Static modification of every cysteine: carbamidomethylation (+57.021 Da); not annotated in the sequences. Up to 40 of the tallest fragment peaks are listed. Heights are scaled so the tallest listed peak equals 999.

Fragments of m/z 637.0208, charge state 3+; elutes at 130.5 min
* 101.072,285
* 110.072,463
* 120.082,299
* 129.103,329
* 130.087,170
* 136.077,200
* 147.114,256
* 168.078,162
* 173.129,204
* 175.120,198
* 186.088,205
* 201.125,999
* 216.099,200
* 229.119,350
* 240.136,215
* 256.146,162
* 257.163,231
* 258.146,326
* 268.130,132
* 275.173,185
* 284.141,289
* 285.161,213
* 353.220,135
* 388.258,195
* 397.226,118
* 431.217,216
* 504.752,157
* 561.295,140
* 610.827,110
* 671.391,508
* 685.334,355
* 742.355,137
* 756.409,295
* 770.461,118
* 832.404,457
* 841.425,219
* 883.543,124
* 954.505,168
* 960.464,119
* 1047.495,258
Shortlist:
  QGVIGEGTHFLVPWLQK, probability 99%
Precursor error: +7.7 ppm
Order taken from the database: Q1-G2, G5-F10, P13-W14
Assignments: {"a1": 101.072, "H immonium": 110.072, "F immonium": 120.082, "y1-H2O": 129.103, "y1-NH3": 130.087, "y1": 147.114, "b2-H2O": 168.078, "b2": 186.088, "internal PW-CO": 256.146, "a3": 257.163, "y2-NH3": 258.146, "b3-NH3": 268.130, "y2": 275.173, "internal PW": 284.141, "b3": 285.161, "y3": 388.258, "internal PWL": 397.226, "b9-H2O(2+)": 431.217, "b10-H2O(2+)": 504.752, "b11-H2O(2+)": 561.295, "b12-H2O(2+)": 610.827, "y5": 671.391, "y13(2+)": 756.409, "y6": 770.461, "y7": 883.543}

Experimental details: This sample is of Candida albicans origin. The study examines how loss of the main mitochondrial RNA-degrading complex (mtEXO) changes the mitochondrial proteome of Candida albicans. Proteins from mitochondria isolated from mutant and control strains were compared by LC-MS/MS. Experimental condition: material: isolated mitochondria; extract: FASP trypsin digest. The peptides result from digestion with trypsin. Fragmentation: HCD; instrument: LTQ Orbitrap Elite.